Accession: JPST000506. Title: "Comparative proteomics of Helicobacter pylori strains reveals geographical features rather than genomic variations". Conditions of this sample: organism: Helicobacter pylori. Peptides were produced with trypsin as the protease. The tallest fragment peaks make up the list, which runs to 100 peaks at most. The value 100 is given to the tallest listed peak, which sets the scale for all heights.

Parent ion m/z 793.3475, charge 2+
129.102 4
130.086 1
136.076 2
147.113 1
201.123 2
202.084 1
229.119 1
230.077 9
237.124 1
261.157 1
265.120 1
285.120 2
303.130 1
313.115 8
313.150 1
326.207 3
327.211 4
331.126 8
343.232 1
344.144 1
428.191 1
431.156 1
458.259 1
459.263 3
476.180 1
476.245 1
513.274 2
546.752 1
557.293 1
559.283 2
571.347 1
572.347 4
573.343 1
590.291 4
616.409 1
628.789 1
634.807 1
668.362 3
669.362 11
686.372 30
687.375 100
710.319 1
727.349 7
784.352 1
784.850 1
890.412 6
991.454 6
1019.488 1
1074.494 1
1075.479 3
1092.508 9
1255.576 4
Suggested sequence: DNTYTTYHNNTNK
Confidence: secure
Modified residues: none
Molecular formula: C66H96N20O26
Error: -0.0 ppm
Share of listed intensity explained: 31%
Assignments:
* 1092.508 = y9
* 230.077 = b2
* 313.115 = b3-H2O
* 331.126 = b3
* 727.349 = y6
* 890.412 = y7
* 991.454 = y8
* 590.291 = y5
* 129.102 = y1-H2O
* 1255.576 = y10
* 1075.479 = y9-NH3
* 136.076 = Y immonium
* 261.157 = y2
* 784.850 = precursor-H2O++ M+1
* 147.113 = y1
* 476.245 = y4
* 303.130 = a3
* 1074.494 = y9-H2O
* 710.319 = y6-NH3
* 202.084 = a2
* 784.352 = precursor-H2O++
* 130.086 = y1-NH3
* 546.752 = y9++
* 476.180 = b4-H2O